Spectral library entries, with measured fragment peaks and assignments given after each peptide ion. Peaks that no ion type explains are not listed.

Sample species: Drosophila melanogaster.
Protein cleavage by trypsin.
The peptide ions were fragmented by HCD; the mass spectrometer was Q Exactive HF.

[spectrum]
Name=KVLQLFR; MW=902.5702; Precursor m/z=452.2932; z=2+
m/z  intensity [%]  Annotation
101.071  5  Imm-Q
101.108  7  a1
112.087  2  Imm-R-NH3
120.081  24  Imm-F
158.092  5  y1-NH3
175.119  24  y1
200.176  4  a2
210.160  7  b2-H2O
211.144  7  b2-NH3
228.171  4  b2
305.161  8  y2-NH3
322.188  7  y2
323.246  2  b3-H2O
341.220  6  VLQ internal
355.235  4  LQL internal
418.246  6  y3-NH3
435.271  13  y3
443.782  4  prec-NH3^2
545.320  3  y4-H2O
546.304  5  y4-NH3
563.331  23  y4
659.387  4  y5-NH3
676.414  100  y5
775.482  58  y6
Probability correct: 0.99

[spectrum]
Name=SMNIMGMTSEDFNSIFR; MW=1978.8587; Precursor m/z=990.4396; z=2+
m/z  intensity [%]  Annotation
104.053  13  Imm-M
120.081  54  Imm-F
175.119  26  y1
191.085  28  a2
200.139  43  NI-CO internal
219.080  45  b2
228.134  23  NI internal
246.091  8  MN internal
322.187  15  y2
333.123  100  b3
418.212  21  a4
446.206  27  b4
522.303  13  y4
636.342  8  y5
693.316  14  y12-H2O^2
783.414  41  y6
898.439  22  y7
1027.478  14  y8
1114.516  38  y9
1215.564  50  y10
1346.599  20  y11
1403.630  91  y12
1534.667  57  y13
Probability correct: 0.99

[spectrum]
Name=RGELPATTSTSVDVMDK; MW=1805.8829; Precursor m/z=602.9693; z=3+
m/z  intensity [%]  Annotation
129.102  64  y1-H2O
130.086  20  y1-NH3
147.113  29  y1
262.139  28  y2
277.158  17  b5^2
343.173  24  b3
354.196  11  b7-H2O^2
371.190  11  PATT internal
393.181  32  y3
404.718  11  b8-H2O^2
428.262  12  a4
456.257  100  b4
492.249  21  y4
596.352  30  a6
607.271  27  y5
624.347  77  b6
697.401  12  a7
706.342  21  y6
707.384  40  b7-H2O
725.398  27  b7
793.378  31  y7
894.424  23  y8
981.460  20  y9
Probability correct: 0.99

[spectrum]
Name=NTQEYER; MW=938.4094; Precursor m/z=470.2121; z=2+
m/z  intensity [%]  Annotation
101.072  24  Imm-Q
136.076  71  Imm-Y
175.119  100  y1
188.104  19  a2
304.160  27  y2
467.224  79  y3
596.266  62  y4
707.300  37  y5-NH3
724.323  79  y5
Probability correct: 0.99